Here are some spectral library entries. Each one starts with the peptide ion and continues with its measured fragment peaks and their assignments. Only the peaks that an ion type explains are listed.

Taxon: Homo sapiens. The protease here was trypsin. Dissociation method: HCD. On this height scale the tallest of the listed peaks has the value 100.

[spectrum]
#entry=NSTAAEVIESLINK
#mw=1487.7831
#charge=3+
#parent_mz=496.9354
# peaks
(102.056, 34) = imm. E; (129.102, 42) = y1-H2O; (130.087, 9) = y1-NH3; (147.113, 29) = y1; (174.088, 9) = a2;
(202.082, 9) = b2; (244.130, 22) = y2-NH3; (261.156, 70) = y2; (285.119, 11) = b3-H2O; (312.156, 34) = internal IES-H2O;
(330.166, 12) = internal IES; (356.158, 9) = b4-H2O; (374.240, 43) = y3; (445.203, 7) = b5; (487.327, 8) = y4;
(556.238, 24) = b6-H2O; (574.248, 22) = b6; (574.355, 61) = y5; (673.316, 9) = b7; (685.388, 20) = y6-H2O;
(703.400, 100) = y6; (816.482, 30) = y7; (915.549, 9) = y8
Conf.: 0.99

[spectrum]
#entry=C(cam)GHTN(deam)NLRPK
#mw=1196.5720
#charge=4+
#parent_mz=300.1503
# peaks
(110.071, 80) = imm. H; (129.102, 100) = y1-H2O; (130.086, 49) = y1-NH3; (133.043, 21) = a1; (147.113, 44) = y1;
(178.061, 23) = b3++; (226.155, 33) = y2-H2O; (227.139, 20) = y2-NH3; (244.165, 60) = y2; (257.179, 44) = y4++;
(296.136, 19) = internal GHT; (305.687, 17) = y5-NH3++; (314.200, 44) = y5++; (327.514, 26) = y8+++; (346.521, 30) = y9+++;
(355.118, 21) = b3; (371.714, 28) = y6++; (382.256, 17) = y3-H2O; (383.240, 32) = y3-NH3; (384.235, 20) = internal NLR;
(400.266, 70) = y3; (422.237, 23) = y7++; (513.350, 73) = y4; (554.167, 21) = b5-NH3; (610.367, 20) = y5-NH3;
(627.393, 63) = y5; (742.419, 23) = y6
Conf.: 0.98